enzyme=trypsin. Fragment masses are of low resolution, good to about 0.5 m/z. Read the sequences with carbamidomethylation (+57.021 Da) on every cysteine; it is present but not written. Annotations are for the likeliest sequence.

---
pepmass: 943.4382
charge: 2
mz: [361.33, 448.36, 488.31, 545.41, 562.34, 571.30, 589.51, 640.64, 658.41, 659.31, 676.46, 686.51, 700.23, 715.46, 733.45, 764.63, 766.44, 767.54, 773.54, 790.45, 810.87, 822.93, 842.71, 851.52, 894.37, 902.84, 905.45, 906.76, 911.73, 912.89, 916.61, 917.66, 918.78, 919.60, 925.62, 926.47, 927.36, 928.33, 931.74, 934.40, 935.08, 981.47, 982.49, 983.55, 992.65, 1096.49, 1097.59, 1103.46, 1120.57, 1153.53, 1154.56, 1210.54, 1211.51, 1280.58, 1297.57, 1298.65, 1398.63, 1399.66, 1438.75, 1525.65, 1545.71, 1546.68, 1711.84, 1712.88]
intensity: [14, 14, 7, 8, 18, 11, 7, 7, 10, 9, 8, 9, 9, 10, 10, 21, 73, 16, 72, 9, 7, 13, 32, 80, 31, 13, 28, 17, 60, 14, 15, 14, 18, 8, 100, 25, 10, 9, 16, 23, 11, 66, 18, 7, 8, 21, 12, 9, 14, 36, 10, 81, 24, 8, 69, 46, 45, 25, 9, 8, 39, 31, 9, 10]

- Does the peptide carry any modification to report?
  Yes, the peptide bears oxidation on M14.

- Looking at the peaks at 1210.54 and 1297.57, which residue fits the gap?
  The difference is 87.03, which corresponds to serine (S), residue mass 87.03.

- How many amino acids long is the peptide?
  Number of residues: 19.

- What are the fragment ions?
  1210.54 [y12], 851.52 [y17^2], 766.44 [y7], 773.54 [y15^2], 1297.57 [y13], 981.47 [y9], 1298.65 [y13 isotope], 1398.63 [y14], 1545.71 [y15], 1153.53 [y11], 894.37 [y8], 1546.68 [y15 isotope], 905.45 [b10], 1399.66 [y14 isotope], 1211.51 [y12 isotope], 934.40 [precursor-H2O^2], 1096.49 [y10], 982.49 [y9 isotope], 562.34 [y5], 767.54 [y7 isotope], 448.36 [y4], 1120.57 [b12], 361.33 [y3], 822.93 [y16^2], 1097.59 [y10 isotope], 571.30 [b6-H2O], 1154.56 [y11 isotope], 715.46 [b8-H2O], 1712.88 [b18 isotope], 733.45 [b8], 658.41 [b7-H2O], 790.45 [b9], 1103.46 [b12-NH3], 1711.84 [b18], 1438.75 [b15], 676.46 [b7], 1280.58 [y13-NH3], 1525.65 [b16], 589.51 [b6], 488.31 [b5]

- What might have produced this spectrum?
  AIGVFTSGGDSQGM[Oxidation]NSSVR
Certainty: very high

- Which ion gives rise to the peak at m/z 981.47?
  The m/z 981.47 peak is y9, meaning the last 9 residues (SQGMNSSVR), charge 1+.

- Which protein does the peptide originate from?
  ATP-dependent 6-phosphofructokinase (A0A8W8NW87), residues 53 to 71 (not unique: other genes encoding it, 1).